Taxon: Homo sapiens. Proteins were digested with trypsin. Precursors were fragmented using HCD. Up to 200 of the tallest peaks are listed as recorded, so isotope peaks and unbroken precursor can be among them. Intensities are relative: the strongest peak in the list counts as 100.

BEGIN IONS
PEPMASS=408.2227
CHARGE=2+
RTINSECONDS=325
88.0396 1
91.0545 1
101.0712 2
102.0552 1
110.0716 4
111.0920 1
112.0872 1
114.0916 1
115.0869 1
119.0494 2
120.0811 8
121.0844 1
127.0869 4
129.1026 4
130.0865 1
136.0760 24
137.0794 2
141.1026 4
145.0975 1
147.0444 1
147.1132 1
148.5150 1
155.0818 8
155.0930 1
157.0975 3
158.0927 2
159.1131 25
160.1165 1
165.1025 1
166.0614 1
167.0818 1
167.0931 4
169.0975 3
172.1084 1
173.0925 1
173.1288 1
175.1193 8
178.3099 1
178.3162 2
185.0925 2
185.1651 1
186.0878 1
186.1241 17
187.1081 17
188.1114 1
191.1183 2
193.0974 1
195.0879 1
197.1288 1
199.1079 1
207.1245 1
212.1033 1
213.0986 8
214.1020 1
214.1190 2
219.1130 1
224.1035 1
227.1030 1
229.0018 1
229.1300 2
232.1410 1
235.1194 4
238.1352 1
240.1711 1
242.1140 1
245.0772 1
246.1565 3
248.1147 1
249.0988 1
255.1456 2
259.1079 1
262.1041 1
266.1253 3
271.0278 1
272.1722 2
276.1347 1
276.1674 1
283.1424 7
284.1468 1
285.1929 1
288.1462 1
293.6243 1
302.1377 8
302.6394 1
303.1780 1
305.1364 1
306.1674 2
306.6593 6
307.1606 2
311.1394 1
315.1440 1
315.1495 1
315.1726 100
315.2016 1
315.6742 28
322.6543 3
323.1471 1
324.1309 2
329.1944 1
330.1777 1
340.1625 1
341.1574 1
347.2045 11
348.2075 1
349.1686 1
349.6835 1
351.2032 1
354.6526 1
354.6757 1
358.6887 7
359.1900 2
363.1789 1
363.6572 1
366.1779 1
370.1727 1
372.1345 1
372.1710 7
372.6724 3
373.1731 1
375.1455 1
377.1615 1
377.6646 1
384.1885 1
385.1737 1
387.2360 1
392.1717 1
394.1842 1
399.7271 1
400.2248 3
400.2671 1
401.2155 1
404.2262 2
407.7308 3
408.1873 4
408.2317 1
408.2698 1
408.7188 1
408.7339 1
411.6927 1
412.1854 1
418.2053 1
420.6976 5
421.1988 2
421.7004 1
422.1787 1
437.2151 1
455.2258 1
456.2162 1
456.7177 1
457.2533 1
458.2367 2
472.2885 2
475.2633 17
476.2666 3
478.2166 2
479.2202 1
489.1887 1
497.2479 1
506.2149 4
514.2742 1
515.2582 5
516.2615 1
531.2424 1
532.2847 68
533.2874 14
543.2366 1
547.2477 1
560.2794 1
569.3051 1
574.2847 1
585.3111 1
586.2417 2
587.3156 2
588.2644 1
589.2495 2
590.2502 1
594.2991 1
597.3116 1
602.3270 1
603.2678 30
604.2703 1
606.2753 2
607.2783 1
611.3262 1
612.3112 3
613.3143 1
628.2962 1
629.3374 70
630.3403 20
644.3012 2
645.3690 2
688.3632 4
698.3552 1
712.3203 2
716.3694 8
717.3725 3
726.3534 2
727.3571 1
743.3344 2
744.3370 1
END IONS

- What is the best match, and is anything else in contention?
  VSPGQTAR, probability 99%

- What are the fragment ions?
  101.0712 immonium Q; 112.0872 immonium R-17; 127.0869 PG-28 internal; 145.0975 TA-28 internal; 155.0818 PG internal; 157.0975 SP-28 internal; 158.0927 y1-17; 159.1131 a2; 160.1165 a2 M+1; 167.0818 SP-18 internal; 169.0975 b2-18; 173.0925 TA internal; 175.1193 y1; 185.0925 SP internal; 186.0878 GQ internal; 187.1081 b2; 188.1114 b2 M+1; 224.1035 SPG-18 internal; 229.1300 y2-17; 238.1352 y4^2; 242.1140 SPG internal; 246.1565 y2; 283.1424 PGQ internal; 284.1468 PGQ internal M+1; 306.1674 y6-18^2; 306.6593 y6-17^2; 307.1606 y6-17^2 M+1; 315.1726 y6^2; 315.6742 y6^2 M+1; 329.1944 y3-18; 330.1777 y3-17; 347.2045 y3; 348.2075 y3 M+1; 349.6835 y7-18^2; 358.6887 y7^2; 359.1900 y7^2 M+1; 370.1727 SPGQ internal; 384.1885 PGQT internal; 455.2258 PGQTA internal; 457.2533 y4-18; 458.2367 y4-17; 475.2633 y4; 476.2666 y4 M+1; 514.2742 y5-18; 515.2582 y5-17; 516.2615 y5-17 M+1; 532.2847 y5; 533.2874 y5 M+1; 611.3262 y6-18; 612.3112 y6-17; 613.3143 y6-17 M+1; 629.3374 y6; 630.3403 y6 M+1; 698.3552 y7-18; 716.3694 y7; 717.3725 y7 M+1